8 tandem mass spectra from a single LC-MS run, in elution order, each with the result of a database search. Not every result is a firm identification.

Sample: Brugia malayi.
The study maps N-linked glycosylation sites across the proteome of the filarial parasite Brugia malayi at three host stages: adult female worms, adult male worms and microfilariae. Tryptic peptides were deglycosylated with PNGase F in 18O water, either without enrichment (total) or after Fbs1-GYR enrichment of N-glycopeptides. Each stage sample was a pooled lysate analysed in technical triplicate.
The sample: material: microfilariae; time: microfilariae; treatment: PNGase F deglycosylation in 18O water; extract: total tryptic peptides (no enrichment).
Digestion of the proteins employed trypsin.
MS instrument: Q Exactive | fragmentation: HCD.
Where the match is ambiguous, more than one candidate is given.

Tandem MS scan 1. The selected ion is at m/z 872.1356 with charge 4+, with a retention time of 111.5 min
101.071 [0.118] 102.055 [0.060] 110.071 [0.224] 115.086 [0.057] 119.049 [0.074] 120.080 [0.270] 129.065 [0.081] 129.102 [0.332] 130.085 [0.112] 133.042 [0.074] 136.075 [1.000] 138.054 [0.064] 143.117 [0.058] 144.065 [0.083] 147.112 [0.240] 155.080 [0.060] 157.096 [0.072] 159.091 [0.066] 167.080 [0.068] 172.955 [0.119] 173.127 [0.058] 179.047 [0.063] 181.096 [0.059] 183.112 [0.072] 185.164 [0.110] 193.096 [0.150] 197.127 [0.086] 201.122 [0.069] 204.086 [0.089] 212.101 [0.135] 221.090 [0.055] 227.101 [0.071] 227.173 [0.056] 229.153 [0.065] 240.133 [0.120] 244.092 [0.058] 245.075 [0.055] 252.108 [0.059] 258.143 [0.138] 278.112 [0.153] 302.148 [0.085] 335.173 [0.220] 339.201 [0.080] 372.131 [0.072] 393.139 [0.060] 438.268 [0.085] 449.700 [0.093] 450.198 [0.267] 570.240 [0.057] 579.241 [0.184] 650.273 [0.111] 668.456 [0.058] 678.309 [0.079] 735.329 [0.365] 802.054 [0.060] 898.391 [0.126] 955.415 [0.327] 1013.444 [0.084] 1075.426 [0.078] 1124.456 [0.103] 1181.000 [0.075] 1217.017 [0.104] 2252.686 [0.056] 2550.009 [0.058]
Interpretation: SGIYNDPNC[+57.0215]PSDEDYVNHAVLAVGYGVEN[+0.9840]GMK (90%)
Error: -1.6 ppm
Order not fixed by the main ion series: S1-I3, Y4-D6, P7-V20, A22-V23, G30-M31
Explained peaks:
101.071 [0.118][?] 102.055 [0.060][imm(E)] 110.071 [0.224][imm(H)] 115.086 [0.057][?] 119.049 [0.074][?] 120.080 [0.270][?] 129.065 [0.081][?] 129.102 [0.332][y1-H2O] 130.085 [0.112][y1-NH3] 133.042 [0.074][imm(C(cam))] 136.075 [1.000][imm(Y)] 138.054 [0.064][?] 143.117 [0.058][?] 144.065 [0.083][?] 147.112 [0.240][y1] 155.080 [0.060][?] 157.096 [0.072][int. VG] 159.091 [0.066][?] 167.080 [0.068][?] 172.955 [0.119][?] 173.127 [0.058][?] 179.047 [0.063][?] 181.096 [0.059][?] 183.112 [0.072][?] 185.164 [0.110][?] 193.096 [0.150][int. GY-CO] 197.127 [0.086][?] 201.122 [0.069][?] 204.086 [0.089][?] 212.101 [0.135][int. PN] 221.090 [0.055][int. GY] 227.101 [0.071][?] 227.173 [0.056][?] 229.153 [0.065][?] 240.133 [0.120][b3-H2O] 244.092 [0.058][?] 245.075 [0.055][int. DE] 252.108 [0.059][int. NH] 258.143 [0.138][b3] 278.112 [0.153][int. YN] 302.148 [0.085][?] 335.173 [0.220][y3] 339.201 [0.080][?] 372.131 [0.072][int. PNC[+57.0215]] 393.139 [0.060][int. YND] 438.268 [0.085][?] 449.700 [0.093][y8++] 450.198 [0.267][y4] 570.240 [0.057][?] 579.241 [0.184][y5] 650.273 [0.111][b6] 668.456 [0.058][?] 678.309 [0.079][y6] 735.329 [0.365][y7] 802.054 [0.060][?] 898.391 [0.126][y8] 955.415 [0.327][y9] 1013.444 [0.084][?] 1075.426 [0.078][?] 1124.456 [0.103][b20++] 1181.000 [0.075][b21++] 1217.017 [0.104][?] 2252.686 [0.056][?] 2550.009 [0.058][?]

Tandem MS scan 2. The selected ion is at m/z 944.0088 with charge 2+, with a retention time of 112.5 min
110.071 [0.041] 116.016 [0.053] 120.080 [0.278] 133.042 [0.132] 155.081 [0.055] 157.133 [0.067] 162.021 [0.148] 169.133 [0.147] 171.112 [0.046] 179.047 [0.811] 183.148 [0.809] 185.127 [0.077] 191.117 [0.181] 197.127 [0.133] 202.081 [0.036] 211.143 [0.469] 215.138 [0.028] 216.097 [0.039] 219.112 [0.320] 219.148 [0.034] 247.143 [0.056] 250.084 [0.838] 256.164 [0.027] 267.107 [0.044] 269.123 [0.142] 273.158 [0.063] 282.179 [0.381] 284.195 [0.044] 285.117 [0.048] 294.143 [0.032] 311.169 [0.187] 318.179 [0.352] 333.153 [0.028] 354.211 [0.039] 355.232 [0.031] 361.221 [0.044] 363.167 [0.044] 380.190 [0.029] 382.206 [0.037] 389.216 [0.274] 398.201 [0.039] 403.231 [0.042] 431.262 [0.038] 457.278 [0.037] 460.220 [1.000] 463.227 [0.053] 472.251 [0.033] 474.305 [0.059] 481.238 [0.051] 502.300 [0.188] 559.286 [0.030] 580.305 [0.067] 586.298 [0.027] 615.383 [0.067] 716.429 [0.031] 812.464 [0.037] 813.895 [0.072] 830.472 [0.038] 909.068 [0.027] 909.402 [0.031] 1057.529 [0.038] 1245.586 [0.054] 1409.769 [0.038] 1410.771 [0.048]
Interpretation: AFVAIITNPVNSTVPIAC[+57.0215] (99%)
Error: +3.1 ppm
Peptide ends: one end was not made by the enzyme
Order not fixed by the main ion series: A1-F2, P9-T13
Explained peaks:
110.071 [0.041][?] 116.016 [0.053][?] 120.080 [0.278][imm(F)] 133.042 [0.132][imm(C(cam))] 155.081 [0.055][?] 157.133 [0.067][int. AI-CO] 162.021 [0.148][?] 169.133 [0.147][int. PV-CO] 171.112 [0.046][int. VA] 179.047 [0.811][y1] 183.148 [0.809][int. PI-CO] 185.127 [0.077][int. AI] 191.117 [0.181][a2] 197.127 [0.133][int. PV] 202.081 [0.036][int. NS] 211.143 [0.469][int. PI] 215.138 [0.028][int. IT] 216.097 [0.039][int. TN] 219.112 [0.320][b2] 219.148 [0.034][int. FV-CO] 247.143 [0.056][int. FV] 250.084 [0.838][y2] 256.164 [0.027][?] 267.107 [0.044][?] 269.123 [0.142][?] 273.158 [0.063][?] 282.179 [0.381][int. PIA] 284.195 [0.044][int. VAI] 285.117 [0.048][?] 294.143 [0.032][?] 311.169 [0.187][int. NPV] 318.179 [0.352][b3] 333.153 [0.028][?] 354.211 [0.039][?] 355.232 [0.031][?] 361.221 [0.044][a4] 363.167 [0.044][y3] 380.190 [0.029][?] 382.206 [0.037][?] 389.216 [0.274][b4] 398.201 [0.039][int. PVNS] 403.231 [0.042][?] 431.262 [0.038][int. FVAI] 457.278 [0.037][?] 460.220 [1.000][y4] 463.227 [0.053][?] 472.251 [0.033][?] 474.305 [0.059][a5] 481.238 [0.051][?] 502.300 [0.188][b5] 559.286 [0.030][y5] 580.305 [0.067][?] 586.298 [0.027][?] 615.383 [0.067][b6] 716.429 [0.031][b7] 812.464 [0.037][b8-H2O] 813.895 [0.072][?] 830.472 [0.038][b8] 909.068 [0.027][?] 909.402 [0.031][?] 1057.529 [0.038][y10] 1245.586 [0.054][?] 1409.769 [0.038][b14-H2O] 1410.771 [0.048][b14-H2O isotope]

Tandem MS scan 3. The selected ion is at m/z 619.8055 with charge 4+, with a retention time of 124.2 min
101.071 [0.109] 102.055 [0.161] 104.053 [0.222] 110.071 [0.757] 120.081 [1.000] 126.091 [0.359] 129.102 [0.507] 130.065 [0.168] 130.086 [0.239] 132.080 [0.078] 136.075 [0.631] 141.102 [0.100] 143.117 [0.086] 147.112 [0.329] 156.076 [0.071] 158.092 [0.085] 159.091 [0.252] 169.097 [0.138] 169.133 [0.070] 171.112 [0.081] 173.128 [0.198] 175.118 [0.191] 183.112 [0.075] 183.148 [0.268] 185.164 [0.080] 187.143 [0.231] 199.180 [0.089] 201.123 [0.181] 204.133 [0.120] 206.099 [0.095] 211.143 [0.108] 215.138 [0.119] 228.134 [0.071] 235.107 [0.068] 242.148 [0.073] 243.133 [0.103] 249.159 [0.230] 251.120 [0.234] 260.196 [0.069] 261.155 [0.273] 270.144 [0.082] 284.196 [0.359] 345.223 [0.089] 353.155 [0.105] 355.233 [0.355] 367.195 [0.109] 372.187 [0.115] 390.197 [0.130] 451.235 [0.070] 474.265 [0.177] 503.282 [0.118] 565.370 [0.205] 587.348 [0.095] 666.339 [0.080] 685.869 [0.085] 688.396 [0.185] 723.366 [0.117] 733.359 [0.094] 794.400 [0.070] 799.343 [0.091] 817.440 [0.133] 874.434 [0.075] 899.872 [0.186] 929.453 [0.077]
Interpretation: TNHFVEGGDFGNREDQINALLK picked at isotope +2 (20%); or TNHFVEGGDFGNREDQIN[+0.9840]ALLK picked at isotope +1 (15%); or TNHFVEGGDFGN[+0.9840]REDQINALLK picked at isotope +1 (15%); or TNHFVEGGDFGNREDQ[+0.9840]INALLK picked at isotope +1 (5%); or another sequence or form (45%)
Explained peaks under the best match:
101.071 [0.109][imm(Q)] 102.055 [0.161][imm(E)] 104.053 [0.222][?] 110.071 [0.757][imm(H)] 120.081 [1.000][imm(F)] 126.091 [0.359][?] 129.102 [0.507][y1-H2O] 130.065 [0.168][?] 130.086 [0.239][y1-NH3] 132.080 [0.078][?] 136.075 [0.631][?] 141.102 [0.100][?] 143.117 [0.086][?] 147.112 [0.329][y1] 156.076 [0.071][?] 158.092 [0.085][?] 159.091 [0.252][?] 169.097 [0.138][?] 169.133 [0.070][?] 171.112 [0.081][?] 173.128 [0.198][?] 175.118 [0.191][?] 183.112 [0.075][?] 183.148 [0.268][?] 185.164 [0.080][?] 187.143 [0.231][y3++] 199.180 [0.089][?] 201.123 [0.181][?] 204.133 [0.120][?] 206.099 [0.095][?] 211.143 [0.108][?] 215.138 [0.119][?] 228.134 [0.071][?] 235.107 [0.068][?] 242.148 [0.073][?] 243.133 [0.103][?] 249.159 [0.230][?] 251.120 [0.234][?] 260.196 [0.069][y2] 261.155 [0.273][?] 270.144 [0.082][?] 284.196 [0.359][?] 345.223 [0.089][?] 353.155 [0.105][b3] 355.233 [0.355][?] 367.195 [0.109][?] 372.187 [0.115][?] 390.197 [0.130][?] 451.235 [0.070][?] 474.265 [0.177][?] 503.282 [0.118][?] 565.370 [0.205][?] 587.348 [0.095][?] 666.339 [0.080][?] 685.869 [0.085][y12++] 688.396 [0.185][?] 723.366 [0.117][?] 733.359 [0.094][?] 794.400 [0.070][?] 799.343 [0.091][?] 817.440 [0.133][?] 874.434 [0.075][?] 899.872 [0.186][?] 929.453 [0.077][y17-H2O++]

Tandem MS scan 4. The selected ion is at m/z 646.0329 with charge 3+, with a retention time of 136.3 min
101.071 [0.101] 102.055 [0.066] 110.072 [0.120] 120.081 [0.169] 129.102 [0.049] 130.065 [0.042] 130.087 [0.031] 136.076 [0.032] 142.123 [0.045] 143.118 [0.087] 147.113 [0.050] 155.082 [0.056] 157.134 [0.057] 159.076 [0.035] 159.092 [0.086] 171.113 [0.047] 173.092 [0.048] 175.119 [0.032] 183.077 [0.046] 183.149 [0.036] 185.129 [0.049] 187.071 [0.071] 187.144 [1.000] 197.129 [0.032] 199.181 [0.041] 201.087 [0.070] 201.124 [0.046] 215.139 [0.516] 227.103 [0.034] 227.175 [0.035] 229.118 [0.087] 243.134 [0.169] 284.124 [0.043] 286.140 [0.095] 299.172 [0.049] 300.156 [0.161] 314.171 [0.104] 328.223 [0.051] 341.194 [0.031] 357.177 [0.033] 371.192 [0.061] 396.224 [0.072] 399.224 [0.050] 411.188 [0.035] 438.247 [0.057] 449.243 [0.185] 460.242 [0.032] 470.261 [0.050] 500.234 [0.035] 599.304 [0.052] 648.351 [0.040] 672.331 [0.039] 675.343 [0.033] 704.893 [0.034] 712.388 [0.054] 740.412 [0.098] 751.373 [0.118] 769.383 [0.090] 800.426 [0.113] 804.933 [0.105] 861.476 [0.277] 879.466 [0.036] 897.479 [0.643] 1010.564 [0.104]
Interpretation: TLLEALDAVIPPSRPTDK (99%)
Error: +4.7 ppm
Order not fixed by the main ion series: T1-L2, D7-V9, P12-R14, P15-D17
Explained peaks:
101.071 [0.101][?] 102.055 [0.066][imm(E)] 110.072 [0.120][?] 120.081 [0.169][?] 129.102 [0.049][y1-H2O] 130.065 [0.042][?] 130.087 [0.031][y1-NH3] 136.076 [0.032][?] 142.123 [0.045][?] 143.118 [0.087][int. AV-CO] 147.113 [0.050][y1] 155.082 [0.056][?] 157.134 [0.057][int. AL-CO] 159.076 [0.035][int. DA-CO] 159.092 [0.086][?] 171.113 [0.047][int. AV] 173.092 [0.048][y3-H2O++] 175.119 [0.032][?] 183.077 [0.046][int. EA-H2O] 183.149 [0.036][?] 185.129 [0.049][int. AL] 187.071 [0.071][int. DA] 187.144 [1.000][a2] 197.129 [0.032][b2-H2O] 199.181 [0.041][int. LL-CO] 201.087 [0.070][int. EA] 201.124 [0.046][int. LD-CO] 215.139 [0.516][b2] 227.103 [0.034][?] 227.175 [0.035][int. LL] 229.118 [0.087][int. LD] 243.134 [0.169][int. LE] 284.124 [0.043][?] 286.140 [0.095][int. DAV] 299.172 [0.049][?] 300.156 [0.161][int. ALD] 314.171 [0.104][int. LEA] 328.223 [0.051][b3] 341.194 [0.031][int. PSR] 357.177 [0.033][?] 371.192 [0.061][int. ALDA] 396.224 [0.072][?] 399.224 [0.050][int. LDAV] 411.188 [0.035][?] 438.247 [0.057][int. PPSR] 449.243 [0.185][y8++] 460.242 [0.032][y4] 470.261 [0.050][?] 500.234 [0.035][?] 599.304 [0.052][?] 648.351 [0.040][y12++] 672.331 [0.039][?] 675.343 [0.033][?] 704.893 [0.034][y13++] 712.388 [0.054][?] 740.412 [0.098][y14++] 751.373 [0.118][?] 769.383 [0.090][?] 800.426 [0.113][y7] 804.933 [0.105][y15++] 861.476 [0.277][y16++] 879.466 [0.036][y8-H2O] 897.479 [0.643][y8] 1010.564 [0.104][y9]

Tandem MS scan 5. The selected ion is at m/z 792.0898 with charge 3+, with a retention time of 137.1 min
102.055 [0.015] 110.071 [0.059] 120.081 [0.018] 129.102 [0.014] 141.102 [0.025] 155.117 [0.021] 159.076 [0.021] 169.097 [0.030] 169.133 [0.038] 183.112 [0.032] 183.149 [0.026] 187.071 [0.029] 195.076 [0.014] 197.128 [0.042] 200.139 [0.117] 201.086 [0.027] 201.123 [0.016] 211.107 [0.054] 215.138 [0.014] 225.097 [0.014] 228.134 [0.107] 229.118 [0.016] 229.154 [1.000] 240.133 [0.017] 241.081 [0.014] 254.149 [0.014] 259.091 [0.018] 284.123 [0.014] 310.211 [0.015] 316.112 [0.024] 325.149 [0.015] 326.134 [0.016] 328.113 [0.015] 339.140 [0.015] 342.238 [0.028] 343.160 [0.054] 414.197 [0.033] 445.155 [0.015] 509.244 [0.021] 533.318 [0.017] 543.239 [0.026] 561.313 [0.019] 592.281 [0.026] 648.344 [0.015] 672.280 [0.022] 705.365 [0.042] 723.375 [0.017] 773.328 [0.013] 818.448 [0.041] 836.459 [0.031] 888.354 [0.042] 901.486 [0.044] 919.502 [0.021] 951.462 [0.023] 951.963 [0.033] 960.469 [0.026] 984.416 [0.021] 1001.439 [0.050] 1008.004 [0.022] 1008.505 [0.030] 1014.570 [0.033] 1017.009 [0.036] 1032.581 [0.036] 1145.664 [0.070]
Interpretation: NLDAEETDIPVIGGHSGITIIPL (99%)
Error: +2.0 ppm
Peptide ends: one end was not made by the enzyme
Order not fixed by the main ion series: N1-L2, P10-T19, P22-L23
Explained peaks:
102.055 [0.015][imm(E)] 110.071 [0.059][imm(H)] 120.081 [0.018][?] 129.102 [0.014][?] 141.102 [0.025][?] 155.117 [0.021][?] 159.076 [0.021][int. DA-CO] 169.097 [0.030][?] 169.133 [0.038][int. PV-CO] 183.112 [0.032][?] 183.149 [0.026][?] 187.071 [0.029][int. DA] 195.076 [0.014][?] 197.128 [0.042][int. PV] 200.139 [0.117][a2] 201.086 [0.027][int. AE] 201.123 [0.016][int. LD-CO] 211.107 [0.054][b2-NH3] 215.138 [0.014][int. IT] 225.097 [0.014][int. HS] 228.134 [0.107][b2] 229.118 [0.016][int. LD] 229.154 [1.000][y2] 240.133 [0.017][?] 241.081 [0.014][int. EE-H2O] 254.149 [0.014][?] 259.091 [0.018][int. EE] 284.123 [0.014][?] 310.211 [0.015][int. IPV] 316.112 [0.024][int. DAE] 325.149 [0.015][b3-H2O] 326.134 [0.016][b3-NH3] 328.113 [0.015][?] 339.140 [0.015][int. GGHS] 342.238 [0.028][y3] 343.160 [0.054][b3] 414.197 [0.033][b4] 445.155 [0.015][int. DAEE] 509.244 [0.021][?] 533.318 [0.017][?] 543.239 [0.026][b5] 561.313 [0.019][int. PVIGGH] 592.281 [0.026][?] 648.344 [0.015][?] 672.280 [0.022][b6] 705.365 [0.042][?] 723.375 [0.017][?] 773.328 [0.013][b7] 818.448 [0.041][?] 836.459 [0.031][?] 888.354 [0.042][b8] 901.486 [0.044][?] 919.502 [0.021][?] 951.462 [0.023][b19-H2O++] 951.963 [0.033][b19-H2O++ isotope] 960.469 [0.026][b19++] 984.416 [0.021][b9-NH3] 1001.439 [0.050][b9] 1008.004 [0.022][b20-H2O++] 1008.505 [0.030][b20-NH3++] 1014.570 [0.033][?] 1017.009 [0.036][b20++] 1032.581 [0.036][?] 1145.664 [0.070][?]

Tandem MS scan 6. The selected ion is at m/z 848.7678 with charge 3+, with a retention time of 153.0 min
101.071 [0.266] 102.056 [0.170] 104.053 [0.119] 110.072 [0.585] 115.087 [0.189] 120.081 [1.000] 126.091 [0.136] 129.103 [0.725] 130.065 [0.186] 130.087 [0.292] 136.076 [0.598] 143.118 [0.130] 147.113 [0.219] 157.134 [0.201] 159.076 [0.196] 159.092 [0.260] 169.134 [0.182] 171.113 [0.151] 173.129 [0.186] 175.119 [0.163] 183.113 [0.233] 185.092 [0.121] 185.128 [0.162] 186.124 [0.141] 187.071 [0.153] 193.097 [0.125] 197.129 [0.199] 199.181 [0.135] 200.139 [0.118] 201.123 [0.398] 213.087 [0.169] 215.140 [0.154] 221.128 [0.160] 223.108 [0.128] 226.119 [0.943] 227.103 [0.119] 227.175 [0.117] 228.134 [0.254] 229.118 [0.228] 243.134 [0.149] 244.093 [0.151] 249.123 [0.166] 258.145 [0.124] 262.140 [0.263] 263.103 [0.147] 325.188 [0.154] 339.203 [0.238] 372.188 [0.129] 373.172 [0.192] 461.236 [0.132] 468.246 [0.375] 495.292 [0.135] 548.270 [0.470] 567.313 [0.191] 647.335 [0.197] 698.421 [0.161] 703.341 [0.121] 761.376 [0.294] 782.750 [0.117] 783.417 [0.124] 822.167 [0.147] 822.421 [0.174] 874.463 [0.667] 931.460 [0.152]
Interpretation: GVPQIEVTFDIDAN[+0.9840]GILNVSAQDK (70%); or another sequence or form (30%)
Explained peaks:
101.071 [0.266][imm(Q)] 102.056 [0.170][imm(E)] 104.053 [0.119][?] 110.072 [0.585][?] 115.087 [0.189][?] 120.081 [1.000][imm(F)] 126.091 [0.136][?] 129.103 [0.725][a2] 130.065 [0.186][?] 130.087 [0.292][y1-NH3] 136.076 [0.598][?] 143.118 [0.130][?] 147.113 [0.219][y1] 157.134 [0.201][?] 159.076 [0.196][?] 159.092 [0.260][?] 169.134 [0.182][?] 171.113 [0.151][?] 173.129 [0.186][?] 175.119 [0.163][?] 183.113 [0.233][?] 185.092 [0.121][?] 185.128 [0.162][?] 186.124 [0.141][?] 187.071 [0.153][?] 193.097 [0.125][?] 197.129 [0.199][?] 199.181 [0.135][?] 200.139 [0.118][?] 201.123 [0.398][?] 213.087 [0.169][?] 215.140 [0.154][?] 221.128 [0.160][?] 223.108 [0.128][?] 226.119 [0.943][?] 227.103 [0.119][?] 227.175 [0.117][?] 228.134 [0.254][?] 229.118 [0.228][?] 243.134 [0.149][?] 244.093 [0.151][int. AN[+0.9840]G] 249.123 [0.166][?] 258.145 [0.124][int. VSA] 262.140 [0.263][y2] 263.103 [0.147][?] 325.188 [0.154][int. VPQ] 339.203 [0.238][int. PQI] 372.188 [0.129][y3-H2O] 373.172 [0.192][y3-NH3] 461.236 [0.132][y4] 468.246 [0.375][int. PQIE] 495.292 [0.135][b5] 548.270 [0.470][y5] 567.313 [0.191][int. PQIEV] 647.335 [0.197][y6] 698.421 [0.161][?] 703.341 [0.121][?] 761.376 [0.294][y7] 782.750 [0.117][?] 783.417 [0.124][?] 822.167 [0.147][?] 822.421 [0.174][?] 874.463 [0.667][y8] 931.460 [0.152][?]

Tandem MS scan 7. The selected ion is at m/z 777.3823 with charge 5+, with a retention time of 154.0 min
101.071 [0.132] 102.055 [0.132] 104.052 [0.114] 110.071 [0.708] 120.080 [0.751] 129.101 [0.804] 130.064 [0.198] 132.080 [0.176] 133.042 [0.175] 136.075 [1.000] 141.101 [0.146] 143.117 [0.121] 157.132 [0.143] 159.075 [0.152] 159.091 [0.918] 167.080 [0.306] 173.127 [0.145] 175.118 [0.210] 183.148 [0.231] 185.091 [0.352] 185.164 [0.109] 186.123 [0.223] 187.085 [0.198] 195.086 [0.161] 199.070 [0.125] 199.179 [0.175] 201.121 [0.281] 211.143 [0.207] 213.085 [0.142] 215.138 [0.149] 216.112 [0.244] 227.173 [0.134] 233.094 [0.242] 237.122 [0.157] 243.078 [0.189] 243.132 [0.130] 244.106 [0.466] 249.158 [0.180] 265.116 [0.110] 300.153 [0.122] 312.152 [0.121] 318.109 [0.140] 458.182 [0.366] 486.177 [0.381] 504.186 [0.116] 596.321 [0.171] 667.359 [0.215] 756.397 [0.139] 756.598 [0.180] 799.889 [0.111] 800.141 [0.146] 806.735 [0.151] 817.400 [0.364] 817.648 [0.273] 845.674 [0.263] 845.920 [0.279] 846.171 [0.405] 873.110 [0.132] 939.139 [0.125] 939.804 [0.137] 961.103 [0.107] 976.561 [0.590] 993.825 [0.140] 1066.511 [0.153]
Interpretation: EMGWIADTYAQTVGHLENDASAC[+57.0215]VTGKPIVAGGIHGR picked at isotope +1 (60%); or another sequence or form (40%)
Explained peaks:
101.071 [0.132][imm(Q)] 102.055 [0.132][a1] 104.052 [0.114][imm(M)] 110.071 [0.708][imm(H)] 120.080 [0.751][?] 129.101 [0.804][?] 130.064 [0.198][?] 132.080 [0.176][?] 133.042 [0.175][imm(C(cam))] 136.075 [1.000][imm(Y)] 141.101 [0.146][?] 143.117 [0.121][?] 157.132 [0.143][?] 159.075 [0.152][?] 159.091 [0.918][imm(W)] 167.080 [0.306][?] 173.127 [0.145][?] 175.118 [0.210][y1] 183.148 [0.231][?] 185.091 [0.352][?] 185.164 [0.109][?] 186.123 [0.223][?] 187.085 [0.198][?] 195.086 [0.161][?] 199.070 [0.125][?] 199.179 [0.175][?] 201.121 [0.281][?] 211.143 [0.207][?] 213.085 [0.142][?] 215.138 [0.149][?] 216.112 [0.244][?] 227.173 [0.134][?] 233.094 [0.242][a2] 237.122 [0.157][?] 243.078 [0.189][b2-H2O] 243.132 [0.130][?] 244.106 [0.466][?] 249.158 [0.180][?] 265.116 [0.110][?] 300.153 [0.122][int. IAD] 312.152 [0.121][?] 318.109 [0.140][b3] 458.182 [0.366][?] 486.177 [0.381][b4-H2O] 504.186 [0.116][b4] 596.321 [0.171][y6] 667.359 [0.215][y7] 756.397 [0.139][?] 756.598 [0.180][?] 799.889 [0.111][?] 800.141 [0.146][?] 806.735 [0.151][?] 817.400 [0.364][?] 817.648 [0.273][?] 845.674 [0.263][?] 845.920 [0.279][?] 846.171 [0.405][?] 873.110 [0.132][?] 939.139 [0.125][y28+++] 939.804 [0.137][?] 961.103 [0.107][?] 976.561 [0.590][y10] 993.825 [0.140][?] 1066.511 [0.153][?]

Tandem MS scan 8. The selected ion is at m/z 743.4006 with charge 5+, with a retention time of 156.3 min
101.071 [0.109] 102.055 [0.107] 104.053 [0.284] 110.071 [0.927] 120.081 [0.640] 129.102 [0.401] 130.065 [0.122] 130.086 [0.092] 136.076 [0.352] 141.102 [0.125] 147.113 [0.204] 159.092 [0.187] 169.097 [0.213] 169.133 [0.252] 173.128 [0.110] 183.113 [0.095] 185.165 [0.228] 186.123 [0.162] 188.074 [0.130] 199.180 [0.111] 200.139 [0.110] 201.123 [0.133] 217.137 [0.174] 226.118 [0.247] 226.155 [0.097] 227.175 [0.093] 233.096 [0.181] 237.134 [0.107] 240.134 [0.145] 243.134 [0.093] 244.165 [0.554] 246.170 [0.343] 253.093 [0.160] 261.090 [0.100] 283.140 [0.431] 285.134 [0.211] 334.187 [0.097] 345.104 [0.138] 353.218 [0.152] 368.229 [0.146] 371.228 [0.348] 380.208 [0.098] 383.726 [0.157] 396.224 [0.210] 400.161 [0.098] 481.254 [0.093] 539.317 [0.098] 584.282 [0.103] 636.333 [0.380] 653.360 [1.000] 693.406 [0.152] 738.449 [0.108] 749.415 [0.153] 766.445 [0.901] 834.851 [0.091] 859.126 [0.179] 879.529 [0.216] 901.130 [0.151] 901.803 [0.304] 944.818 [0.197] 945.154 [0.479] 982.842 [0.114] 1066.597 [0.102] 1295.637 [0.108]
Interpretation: KEIPANIIMEDDNVLAFHDISPQAPVHFLVIPK picked at isotope +2 (90%)
Order not fixed by the main ion series: K1-I3, P4-A5, E10-I31
Explained peaks:
101.071 [0.109][imm(Q)] 102.055 [0.107][imm(E)] 104.053 [0.284][imm(M)] 110.071 [0.927][imm(H)] 120.081 [0.640][imm(F)] 129.102 [0.401][y1-H2O] 130.065 [0.122][?] 130.086 [0.092][y1-NH3] 136.076 [0.352][?] 141.102 [0.125][int. PA-CO] 147.113 [0.204][y1] 159.092 [0.187][?] 169.097 [0.213][int. PA] 169.133 [0.252][?] 173.128 [0.110][int. IS-CO] 183.113 [0.095][int. IS-H2O] 185.165 [0.228][?] 186.123 [0.162][?] 188.074 [0.130][?] 199.180 [0.111][int. II-CO] 200.139 [0.110][?] 201.123 [0.133][int. IS] 217.137 [0.174][?] 226.118 [0.247][int. PQ] 226.155 [0.097][y2-H2O] 227.175 [0.093][int. II] 233.096 [0.181][int. ME-CO] 237.134 [0.107][int. VH] 240.134 [0.145][b2-H2O] 243.134 [0.093][int. EI] 244.165 [0.554][y2] 246.170 [0.343][?] 253.093 [0.160][int. HD] 261.090 [0.100][int. ME] 283.140 [0.431][int. PAN] 285.134 [0.211][int. FH] 334.187 [0.097][int. PVH] 345.104 [0.138][int. DDN] 353.218 [0.152][b3-H2O] 368.229 [0.146][?] 371.228 [0.348][b3] 380.208 [0.098][?] 383.726 [0.157][b7++] 396.224 [0.210][int. IPAN] 400.161 [0.098][int. FHD] 481.254 [0.093][int. PVHF] 539.317 [0.098][b5] 584.282 [0.103][?] 636.333 [0.380][b6-NH3] 653.360 [1.000][b6] 693.406 [0.152][int. PVHFLV] 738.449 [0.108][a7] 749.415 [0.153][b7-NH3] 766.445 [0.901][b7] 834.851 [0.091][?] 859.126 [0.179][?] 879.529 [0.216][b8] 901.130 [0.151][y24+++] 901.803 [0.304][?] 944.818 [0.197][y25+++] 945.154 [0.479][y25+++ isotope] 982.842 [0.114][?] 1066.597 [0.102][?] 1295.637 [0.108][?]